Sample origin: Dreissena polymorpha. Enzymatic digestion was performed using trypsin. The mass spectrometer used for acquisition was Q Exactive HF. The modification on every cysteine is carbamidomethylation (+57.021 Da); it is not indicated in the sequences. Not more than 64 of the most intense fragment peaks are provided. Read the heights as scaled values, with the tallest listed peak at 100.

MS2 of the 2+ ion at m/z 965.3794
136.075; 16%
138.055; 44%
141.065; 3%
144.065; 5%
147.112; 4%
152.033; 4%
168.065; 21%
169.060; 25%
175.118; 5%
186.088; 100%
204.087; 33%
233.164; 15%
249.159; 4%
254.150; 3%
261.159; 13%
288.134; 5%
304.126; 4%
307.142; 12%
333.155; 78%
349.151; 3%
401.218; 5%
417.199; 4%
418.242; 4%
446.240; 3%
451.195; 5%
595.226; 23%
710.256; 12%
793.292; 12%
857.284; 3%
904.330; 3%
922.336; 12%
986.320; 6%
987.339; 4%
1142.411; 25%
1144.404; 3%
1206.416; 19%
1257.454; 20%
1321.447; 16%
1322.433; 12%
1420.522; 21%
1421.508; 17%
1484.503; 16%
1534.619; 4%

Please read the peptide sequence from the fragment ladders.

The precursor at m/z 965.3794 with charge 2+ has a neutral mass of 1928.744 Da.

y series read C-terminus first; origin at water plus a proton (19.018):
y1 147.112: +128.094 = K
y2 307.142: +160.030 = C(+57.02)
y4 595.226: +288.084 = a gap that could be C(+57.02) + Q
y5 710.256: +115.030 = D
y6 857.284: +147.028 = M(+15.99)
y7 986.320: +129.036 = E
y9 1206.416: +220.096 = a gap that could be G + Y
y10 1321.447: +115.031 = D
y11 1484.503: +163.056 = Y
Subtract the last y ion from the whole peptide (MH+): 445.25 = an unresolved gap

Take a proton (1.007) as the start and read the b series from the N-terminus:
b2 186.088: +185.081 = a gap that could be A + N, or G + Q
b3 333.155: +147.067 = F
b4 446.240: +113.085 = L/I

Putting the steps together: <gap 185.081>FLYD<gap 220.096>EM[Oxidation]D<gap 288.084>CK. This is not a full sequence. L = Leu or Ile.

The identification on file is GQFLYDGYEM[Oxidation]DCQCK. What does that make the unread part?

GQ accounts for the 185.081 gap (calc. 185.080).
GY accounts for the 220.096 gap (calc. 220.085).
C[Carbamidomethyl]Q accounts for the 288.084 gap (calc. 288.089).
Whole peptide: calculated 1928.738 Da, measured 1928.744.

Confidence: 0.99
Assigned peaks:
immonium Y	136.075
y1	147.112
b2-NH3	169.060
b2	186.088
int. FL-CO	233.164
int. FL	261.159
y2	307.142
b3	333.155
a4	418.242
b4	446.240
y4	595.226
y5	710.256
y6-CH4SO	793.292
y6	857.284
y7-CH4SO	922.336
y7	986.320
y9-CH4SO	1142.411
y9	1206.416
y10	1321.447
y11	1484.503